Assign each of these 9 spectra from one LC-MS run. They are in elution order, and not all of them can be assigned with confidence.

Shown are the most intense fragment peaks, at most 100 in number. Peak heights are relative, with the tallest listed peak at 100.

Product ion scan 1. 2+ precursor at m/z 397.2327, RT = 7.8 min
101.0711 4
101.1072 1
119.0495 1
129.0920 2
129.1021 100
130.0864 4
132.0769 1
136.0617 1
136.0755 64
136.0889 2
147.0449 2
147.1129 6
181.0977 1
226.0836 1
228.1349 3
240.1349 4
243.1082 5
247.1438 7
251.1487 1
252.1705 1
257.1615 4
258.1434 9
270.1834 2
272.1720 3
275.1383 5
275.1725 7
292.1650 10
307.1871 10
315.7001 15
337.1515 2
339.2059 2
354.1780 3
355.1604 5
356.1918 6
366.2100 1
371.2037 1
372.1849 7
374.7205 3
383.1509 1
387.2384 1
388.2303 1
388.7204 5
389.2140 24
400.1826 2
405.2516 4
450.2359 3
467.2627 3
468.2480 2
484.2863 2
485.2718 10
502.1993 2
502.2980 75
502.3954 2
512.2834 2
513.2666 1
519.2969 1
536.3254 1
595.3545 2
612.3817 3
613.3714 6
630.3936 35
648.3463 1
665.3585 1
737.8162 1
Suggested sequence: KYANLGK
Est. probability: 70%
Alternatives: none in contention
Annotation: 101.1072 a1; 129.1021 y1-H2O; 130.0864 y1-NH3; 136.0755 imm Y; 147.1129 y1; 275.1383 b2-NH3; 292.1650 b2; 356.1918 int ANLG; 388.2303 p-H2O++; 388.7204 p-NH3++; 485.2718 y5-NH3; 502.2980 y5; 648.3463 y6-NH3; 665.3585 y6

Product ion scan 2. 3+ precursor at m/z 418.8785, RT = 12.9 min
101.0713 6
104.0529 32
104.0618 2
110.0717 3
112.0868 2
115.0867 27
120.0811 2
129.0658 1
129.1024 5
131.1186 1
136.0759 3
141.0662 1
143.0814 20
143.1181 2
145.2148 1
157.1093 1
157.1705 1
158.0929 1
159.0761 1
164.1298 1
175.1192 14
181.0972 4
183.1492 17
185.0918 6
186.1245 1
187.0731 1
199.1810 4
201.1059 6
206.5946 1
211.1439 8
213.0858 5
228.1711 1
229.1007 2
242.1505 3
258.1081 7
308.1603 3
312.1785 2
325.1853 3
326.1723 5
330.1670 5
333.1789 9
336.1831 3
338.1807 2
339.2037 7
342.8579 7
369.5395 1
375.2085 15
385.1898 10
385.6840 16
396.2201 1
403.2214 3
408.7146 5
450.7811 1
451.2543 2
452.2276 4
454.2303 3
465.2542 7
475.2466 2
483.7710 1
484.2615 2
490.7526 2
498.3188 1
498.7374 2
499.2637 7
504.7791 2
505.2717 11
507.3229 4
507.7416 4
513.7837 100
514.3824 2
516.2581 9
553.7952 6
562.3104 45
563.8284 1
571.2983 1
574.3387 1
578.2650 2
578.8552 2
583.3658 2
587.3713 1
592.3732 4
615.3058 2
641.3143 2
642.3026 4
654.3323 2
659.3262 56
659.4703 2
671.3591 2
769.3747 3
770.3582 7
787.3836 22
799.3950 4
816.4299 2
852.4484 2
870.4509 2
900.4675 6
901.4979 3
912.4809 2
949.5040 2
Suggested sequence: AADPIQPSHYR
Est. probability: 99%
Alternatives: none in contention
Formula: C55H83N17O17
Backbone bonds with an ion: 7 of 10
Organism: Akkermansia muciniphila
Annotation: 101.0713 imm Q; 110.0717 imm H; 112.0868 imm R-NH3; 115.0867 a2; 136.0759 imm Y; 143.0814 b2; 157.1093 y1-H2O; 158.0929 y1-NH3; 175.1192 y1; 258.1081 b3; 326.1723 int DPI; 330.1670 y5++; 333.1789 y8+++; 338.1807 y2; 339.2037 int PIQ; 385.1898 y6-H2O++; 385.6840 y6-NH3++; 454.2303 int DPIQ; 490.7526 y8-NH3++; 499.2637 y8++; 641.3143 y5-H2O; 642.3026 y5-NH3; 659.3262 y5; 769.3747 y6-H2O; 770.3582 y6-NH3; 787.3836 y6; 900.4675 y7

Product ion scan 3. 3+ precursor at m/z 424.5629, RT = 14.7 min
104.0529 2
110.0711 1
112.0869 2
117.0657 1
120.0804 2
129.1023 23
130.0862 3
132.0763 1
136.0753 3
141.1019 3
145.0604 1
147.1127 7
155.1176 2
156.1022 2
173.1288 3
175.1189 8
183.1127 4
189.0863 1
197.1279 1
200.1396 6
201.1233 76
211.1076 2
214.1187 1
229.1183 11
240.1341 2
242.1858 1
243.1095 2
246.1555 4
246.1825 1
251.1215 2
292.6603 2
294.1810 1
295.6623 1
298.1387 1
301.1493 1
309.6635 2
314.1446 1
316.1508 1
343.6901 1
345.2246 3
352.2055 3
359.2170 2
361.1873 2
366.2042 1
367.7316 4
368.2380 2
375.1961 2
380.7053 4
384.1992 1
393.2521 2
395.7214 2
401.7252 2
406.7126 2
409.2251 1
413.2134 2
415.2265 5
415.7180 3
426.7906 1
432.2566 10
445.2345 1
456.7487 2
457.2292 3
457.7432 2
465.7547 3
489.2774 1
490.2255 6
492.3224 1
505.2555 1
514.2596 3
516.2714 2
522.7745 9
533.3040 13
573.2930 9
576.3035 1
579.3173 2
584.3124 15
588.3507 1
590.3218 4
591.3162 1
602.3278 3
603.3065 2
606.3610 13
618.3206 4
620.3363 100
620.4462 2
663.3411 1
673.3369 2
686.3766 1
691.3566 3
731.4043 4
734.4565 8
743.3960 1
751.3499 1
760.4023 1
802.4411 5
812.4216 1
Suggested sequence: NLNQALKDEAR
Est. probability: 90%
Alternatives: none in contention
Formula: C52H90N18O19
Backbone bonds with an ion: 10 of 10
Organism: Akkermansia muciniphila
Annotation: 112.0869 imm R-NH3; 175.1189 y1; 200.1396 a2; 211.1076 b2-NH3; 246.1555 y2; 301.1493 y5-NH3++; 309.6635 y5++; 366.2042 y6++; 375.1961 y3; 401.7252 y7++; 456.7487 y8-H2O++; 465.7547 y8++; 490.2255 y4; 505.2555 b9-NH3++; 514.2596 y9-NH3++; 522.7745 y9++; 579.3173 y10++; 618.3206 y5; 731.4043 y6; 802.4411 y7
Further peaks fit a co-eluting peptide: DISTSGIR (2+, m/z 424.73): 229.1183 b2; 316.1508 b3; 345.2246 y3; 432.2566 y4; 533.3040 y5; 620.3363 y6

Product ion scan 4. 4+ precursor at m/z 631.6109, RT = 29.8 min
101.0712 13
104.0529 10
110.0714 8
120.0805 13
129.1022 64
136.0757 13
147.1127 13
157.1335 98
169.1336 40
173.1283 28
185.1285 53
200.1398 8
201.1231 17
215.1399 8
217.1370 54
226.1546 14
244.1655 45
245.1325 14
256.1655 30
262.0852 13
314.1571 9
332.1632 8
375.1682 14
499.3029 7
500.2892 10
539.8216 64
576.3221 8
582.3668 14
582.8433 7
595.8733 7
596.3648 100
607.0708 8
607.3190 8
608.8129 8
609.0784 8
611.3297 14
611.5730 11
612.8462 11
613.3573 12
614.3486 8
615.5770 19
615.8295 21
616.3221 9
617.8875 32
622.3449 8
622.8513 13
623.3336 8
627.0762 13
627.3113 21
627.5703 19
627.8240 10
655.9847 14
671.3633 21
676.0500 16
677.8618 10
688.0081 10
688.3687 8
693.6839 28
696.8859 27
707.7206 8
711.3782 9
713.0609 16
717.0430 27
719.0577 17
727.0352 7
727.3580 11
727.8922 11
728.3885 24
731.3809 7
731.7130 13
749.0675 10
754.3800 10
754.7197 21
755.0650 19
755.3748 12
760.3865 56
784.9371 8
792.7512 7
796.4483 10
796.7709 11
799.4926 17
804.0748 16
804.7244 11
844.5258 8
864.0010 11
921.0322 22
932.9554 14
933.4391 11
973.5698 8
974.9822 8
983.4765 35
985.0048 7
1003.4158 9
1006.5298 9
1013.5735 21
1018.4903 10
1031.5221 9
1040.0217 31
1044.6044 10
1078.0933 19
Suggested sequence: AIAIEGQNEAQIKIAESAAKLQVK
Est. probability: 99%
Alternatives: none in contention
Formula: C110H191N31O36
Backbone bonds with an ion: 12 of 23
Organism: Akkermansia muciniphila
Annotation: 101.0712 imm Q; 129.1022 y1-H2O; 147.1127 y1; 157.1335 a2; 185.1285 b2; 244.1655 y4++; 256.1655 b3; 614.3486 y17+++; 676.0500 y19+++; 719.0577 y20+++; 799.4926 y15++; 844.5258 y8; 864.0010 y16++; 921.0322 y17++; 973.5698 y9; 1013.5735 y19++; 1044.6044 y10; 1078.0933 y20++

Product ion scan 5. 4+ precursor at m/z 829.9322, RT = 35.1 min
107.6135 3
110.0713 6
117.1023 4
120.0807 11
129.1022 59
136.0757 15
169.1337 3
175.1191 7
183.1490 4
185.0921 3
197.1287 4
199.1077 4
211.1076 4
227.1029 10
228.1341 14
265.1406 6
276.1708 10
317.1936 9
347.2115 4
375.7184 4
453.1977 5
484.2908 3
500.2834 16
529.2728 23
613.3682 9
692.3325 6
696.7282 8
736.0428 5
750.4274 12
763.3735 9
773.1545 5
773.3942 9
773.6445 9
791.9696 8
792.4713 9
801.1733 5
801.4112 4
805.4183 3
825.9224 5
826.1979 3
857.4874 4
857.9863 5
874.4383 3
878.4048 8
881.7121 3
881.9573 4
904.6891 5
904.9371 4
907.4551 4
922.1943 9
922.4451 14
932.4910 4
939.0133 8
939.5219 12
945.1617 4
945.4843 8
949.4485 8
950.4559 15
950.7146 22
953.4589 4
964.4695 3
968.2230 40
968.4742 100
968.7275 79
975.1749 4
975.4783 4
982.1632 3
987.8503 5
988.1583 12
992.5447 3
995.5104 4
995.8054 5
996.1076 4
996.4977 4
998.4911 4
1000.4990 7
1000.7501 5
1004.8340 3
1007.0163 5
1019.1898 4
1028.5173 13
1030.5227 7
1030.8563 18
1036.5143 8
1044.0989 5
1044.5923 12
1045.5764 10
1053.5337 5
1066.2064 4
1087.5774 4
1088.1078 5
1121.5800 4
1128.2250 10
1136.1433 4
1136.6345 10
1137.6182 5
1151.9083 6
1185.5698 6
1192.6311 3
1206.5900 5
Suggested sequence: VQKQLVQEYGREPTPEEIAEEIHLPVER
Est. probability: 90%
Alternatives: none in contention
Formula: C146H234N40O48
Backbone bonds with an ion: 12 of 27
Organism: Akkermansia muciniphila
Annotation: 110.0713 imm H; 136.0757 imm Y; 175.1191 y1; 211.1076 b2-NH3; 228.1341 b2; 375.7184 y6++; 484.2908 b4; 500.2834 y4; 613.3682 y5; 750.4274 y6; 773.1545 y26++++; 773.3942 y13-H2O++; 874.4383 y22+++; 907.4551 y23+++; 945.1617 y24+++; 987.8503 y25+++; 992.5447 y8; 1030.5227 y26+++; 1030.8563 y26+++ isotope; 1121.5800 y9; 1192.6311 y10

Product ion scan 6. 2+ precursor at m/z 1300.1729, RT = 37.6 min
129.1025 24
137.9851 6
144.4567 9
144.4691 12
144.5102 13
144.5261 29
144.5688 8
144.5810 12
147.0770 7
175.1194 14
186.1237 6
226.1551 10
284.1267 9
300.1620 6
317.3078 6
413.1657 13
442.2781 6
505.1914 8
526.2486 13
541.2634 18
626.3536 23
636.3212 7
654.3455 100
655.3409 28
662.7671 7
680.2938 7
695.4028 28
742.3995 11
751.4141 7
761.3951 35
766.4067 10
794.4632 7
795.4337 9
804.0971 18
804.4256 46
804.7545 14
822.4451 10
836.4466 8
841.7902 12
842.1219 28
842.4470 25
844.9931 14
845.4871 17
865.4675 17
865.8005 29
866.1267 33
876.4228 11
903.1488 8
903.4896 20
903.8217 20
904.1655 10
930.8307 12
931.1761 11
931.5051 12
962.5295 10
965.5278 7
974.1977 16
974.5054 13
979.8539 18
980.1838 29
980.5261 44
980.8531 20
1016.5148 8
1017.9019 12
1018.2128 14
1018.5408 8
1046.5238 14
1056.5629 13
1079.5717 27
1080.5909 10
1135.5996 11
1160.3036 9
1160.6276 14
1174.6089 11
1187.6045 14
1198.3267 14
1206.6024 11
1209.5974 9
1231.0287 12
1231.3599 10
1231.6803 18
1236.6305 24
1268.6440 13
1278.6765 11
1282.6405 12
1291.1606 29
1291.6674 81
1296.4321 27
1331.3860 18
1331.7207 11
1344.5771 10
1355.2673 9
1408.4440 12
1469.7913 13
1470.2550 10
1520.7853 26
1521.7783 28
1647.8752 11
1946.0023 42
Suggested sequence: KPGEEIPAGSLPLTYAVDMSTPVAR
Est. probability: 90%
Alternatives: none in contention
Formula: C115H187N29O37S
Backbone bonds with an ion: 11 of 24
Organism: Akkermansia muciniphila
Annotation: 175.1194 y1; 226.1551 b2; 284.1267 int PGE; 413.1657 int PGEE; 442.2781 y4; 526.2486 int PGEEI; 541.2634 b5; 626.3536 a6; 654.3455 b6; 761.3951 y7; 804.4256 b8-H2O; 822.4451 b8; 876.4228 y8; 1046.5238 y10; 1079.5717 b11; 1187.6045 y23++; 1209.5974 y11; 1291.1606 p-H2O++; 1291.6674 p-NH3++; 1520.7853 y14; 1521.7783 y14 isotope; 1946.0023 y19

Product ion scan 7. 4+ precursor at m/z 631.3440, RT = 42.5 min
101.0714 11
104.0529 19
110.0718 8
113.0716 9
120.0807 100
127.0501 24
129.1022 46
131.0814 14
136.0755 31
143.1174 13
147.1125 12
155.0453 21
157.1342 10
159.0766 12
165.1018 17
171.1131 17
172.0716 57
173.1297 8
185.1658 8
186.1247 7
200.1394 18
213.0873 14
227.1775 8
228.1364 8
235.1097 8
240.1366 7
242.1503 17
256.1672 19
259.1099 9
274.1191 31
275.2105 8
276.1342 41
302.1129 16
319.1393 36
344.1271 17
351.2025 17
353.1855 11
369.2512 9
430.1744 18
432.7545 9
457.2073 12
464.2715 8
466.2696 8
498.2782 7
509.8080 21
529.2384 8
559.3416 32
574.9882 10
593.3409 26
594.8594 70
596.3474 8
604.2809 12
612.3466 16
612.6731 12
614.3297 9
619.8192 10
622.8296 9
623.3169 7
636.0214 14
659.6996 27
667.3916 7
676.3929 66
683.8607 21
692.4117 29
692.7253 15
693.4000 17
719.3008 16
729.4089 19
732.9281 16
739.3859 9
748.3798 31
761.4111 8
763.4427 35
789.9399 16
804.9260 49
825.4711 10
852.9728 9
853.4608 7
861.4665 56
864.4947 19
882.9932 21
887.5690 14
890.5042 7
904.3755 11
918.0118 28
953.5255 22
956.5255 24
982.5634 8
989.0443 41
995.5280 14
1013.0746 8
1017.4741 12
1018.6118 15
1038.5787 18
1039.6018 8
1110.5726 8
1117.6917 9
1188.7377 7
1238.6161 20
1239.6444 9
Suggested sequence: GNFQVAALLLEKGADMTAVNKFGK
Est. probability: 99%
Alternatives: none in contention
Formula: C113H184N30O33S
Backbone bonds with an ion: 19 of 23
Organism: Akkermansia muciniphila
Annotation: 101.0714 imm Q; 104.0529 imm M; 120.0807 imm F; 129.1022 y1-H2O; 143.1174 int VA-CO; 147.1125 y1; 155.0453 b2-NH3; 171.1131 int VA; 172.0716 b2; 186.1247 y2-H2O; 200.1394 int QV-CO; 227.1775 int LL; 228.1364 int QV; 242.1503 int VAA; 256.1672 int AAL; 276.1342 int FQ; 302.1129 b3-NH3; 319.1393 b3; 351.2025 y3; 369.2512 int AALL; 430.1744 b4-NH3; 432.7545 y8++; 498.2782 y9++; 529.2384 b5-NH3; 593.3409 y5; 612.3466 y17+++; 619.8192 y12++; 636.0214 y18+++; 659.6996 y19+++; 683.8607 y13++; 692.4117 y6; 692.7253 y20+++; 739.3859 y14-H2O++; 748.3798 y14++; 763.4427 y7; 804.9260 y15++; 861.4665 y16++; 864.4947 y8; 918.0118 y17++; 953.5255 y18++; 989.0443 y19++; 995.5280 y9; 1038.5787 y20++; 1110.5726 y10; 1238.6161 y12

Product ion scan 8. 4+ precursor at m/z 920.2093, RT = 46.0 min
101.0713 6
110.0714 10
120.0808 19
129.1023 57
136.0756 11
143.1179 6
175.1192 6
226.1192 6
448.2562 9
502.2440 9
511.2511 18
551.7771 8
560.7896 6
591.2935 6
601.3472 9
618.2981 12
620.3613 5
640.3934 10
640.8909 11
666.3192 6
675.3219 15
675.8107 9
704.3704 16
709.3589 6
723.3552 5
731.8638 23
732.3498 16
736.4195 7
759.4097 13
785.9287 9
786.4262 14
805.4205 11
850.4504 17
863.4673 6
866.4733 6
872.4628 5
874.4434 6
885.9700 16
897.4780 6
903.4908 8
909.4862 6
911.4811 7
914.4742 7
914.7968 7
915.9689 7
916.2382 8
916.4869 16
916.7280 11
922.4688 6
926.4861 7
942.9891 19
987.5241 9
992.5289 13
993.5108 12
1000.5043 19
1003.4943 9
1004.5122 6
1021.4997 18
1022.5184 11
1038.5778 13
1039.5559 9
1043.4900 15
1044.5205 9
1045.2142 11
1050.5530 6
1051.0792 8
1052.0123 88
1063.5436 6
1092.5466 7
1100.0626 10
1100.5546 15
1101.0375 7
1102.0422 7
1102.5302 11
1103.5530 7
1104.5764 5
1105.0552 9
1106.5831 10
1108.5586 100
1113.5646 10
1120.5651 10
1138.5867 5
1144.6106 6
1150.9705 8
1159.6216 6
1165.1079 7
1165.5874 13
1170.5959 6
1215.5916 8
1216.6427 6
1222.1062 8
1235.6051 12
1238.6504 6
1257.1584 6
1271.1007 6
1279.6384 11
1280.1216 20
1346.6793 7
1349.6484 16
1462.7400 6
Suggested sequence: TARDFLTDTVDNIICDNAETTEHMRAIAGKISR
Est. probability: 99%
Alternatives: none in contention
Formula: C153H253N47O54S2
Backbone bonds with an ion: 16 of 32
Organism: Akkermansia muciniphila
Annotation: 110.0714 imm H; 120.0808 imm F; 175.1192 y1; 502.2440 b9-H2O++; 511.2511 b9++; 551.7771 b10-H2O++; 560.7896 b10++; 591.2935 b5; 618.2981 b11++; 620.3613 y11++; 666.3192 b12-H2O++; 675.3219 b12++; 704.3704 b6; 723.3552 b13-NH3++; 731.8638 b13++; 785.9287 y14++; 786.4262 y14++ isotope; 805.4205 b7; 850.4504 y15++; 885.9700 y16++; 942.9891 y17++; 1000.5043 y18++; 1003.4943 b9-H2O; 1021.4997 b9; 1043.4900 y19-NH3++; 1052.0123 y19++; 1103.5530 b10-NH3; 1108.5586 y20++; 1120.5651 b10; 1165.1079 y21++; 1222.1062 y22++; 1235.6051 b11; 1271.1007 y23-NH3++; 1279.6384 y23++; 1349.6484 b12; 1462.7400 b13

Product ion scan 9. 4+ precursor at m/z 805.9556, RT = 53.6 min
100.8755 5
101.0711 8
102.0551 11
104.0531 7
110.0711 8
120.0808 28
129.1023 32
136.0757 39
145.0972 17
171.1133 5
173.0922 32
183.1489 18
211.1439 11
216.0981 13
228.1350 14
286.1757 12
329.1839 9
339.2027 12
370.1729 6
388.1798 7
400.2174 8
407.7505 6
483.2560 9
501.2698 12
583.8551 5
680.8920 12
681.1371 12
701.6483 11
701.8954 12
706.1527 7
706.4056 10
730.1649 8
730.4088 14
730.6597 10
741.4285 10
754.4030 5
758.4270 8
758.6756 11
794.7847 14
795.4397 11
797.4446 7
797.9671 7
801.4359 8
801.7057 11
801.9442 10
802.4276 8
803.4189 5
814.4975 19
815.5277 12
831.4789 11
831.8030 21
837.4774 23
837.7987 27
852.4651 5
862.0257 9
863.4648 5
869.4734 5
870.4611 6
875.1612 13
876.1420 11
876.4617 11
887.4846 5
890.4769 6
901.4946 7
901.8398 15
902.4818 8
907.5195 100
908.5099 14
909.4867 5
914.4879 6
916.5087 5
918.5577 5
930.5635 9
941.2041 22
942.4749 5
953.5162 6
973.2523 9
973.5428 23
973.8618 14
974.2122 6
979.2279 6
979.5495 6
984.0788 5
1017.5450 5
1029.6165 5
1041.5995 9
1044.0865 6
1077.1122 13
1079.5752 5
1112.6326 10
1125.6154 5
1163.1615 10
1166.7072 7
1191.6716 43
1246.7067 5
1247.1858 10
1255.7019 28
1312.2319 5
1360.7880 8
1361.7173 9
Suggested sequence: TAINTPIQGTAADMIKIAMIHVDKLLKGTR
Est. probability: 99%
Alternatives: none in contention
Formula: C141H246N40O41S2
Backbone bonds with an ion: 18 of 29
Organism: Akkermansia muciniphila
Annotation: 101.0711 imm Q; 104.0531 imm M; 110.0711 imm H; 145.0972 a2; 173.0922 b2; 183.1489 int PI-CO; 211.1439 int PI; 216.0981 int NT; 228.1350 int IN; 286.1757 b3; 329.1839 int INT; 339.2027 int PIQ; 400.2174 b4; 483.2560 b5-H2O; 501.2698 b5; 583.8551 y10++; 741.4285 y13++; 794.7847 y22+++; 797.9671 y14++; 801.4359 p-H2O++++; 801.7057 p-NH3++++; 837.4774 y23+++; 862.0257 y15++; 870.4611 b17++; 875.1612 y24+++; 907.5195 y25+++; 918.5577 y16++; 930.5635 y8; 941.2041 y26+++; 979.2279 y27+++; 984.0788 y17++; 1041.5995 y18++; 1077.1122 y19++; 1112.6326 y20++; 1163.1615 y21++; 1166.7072 y10; 1191.6716 y22++; 1246.7067 y23-H2O++; 1247.1858 y23-NH3++; 1255.7019 y23++; 1312.2319 y24++; 1360.7880 y25++

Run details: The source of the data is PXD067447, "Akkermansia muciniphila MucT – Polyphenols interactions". Taxon: Akkermansia muciniphila ATCC BAA-835. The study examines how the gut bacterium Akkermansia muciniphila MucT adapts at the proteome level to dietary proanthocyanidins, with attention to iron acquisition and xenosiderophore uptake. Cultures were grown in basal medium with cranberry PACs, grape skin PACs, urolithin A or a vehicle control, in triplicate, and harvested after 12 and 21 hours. Experimental condition: strain: MucT (ATCC BAA-835); material: cells; medium: basal medium; treatment: vehicle control; time: 21 h. Protease for the digest: trypsin. Peptides were fragmented with HCD and the spectra were recorded on Orbitrap Exploris 480.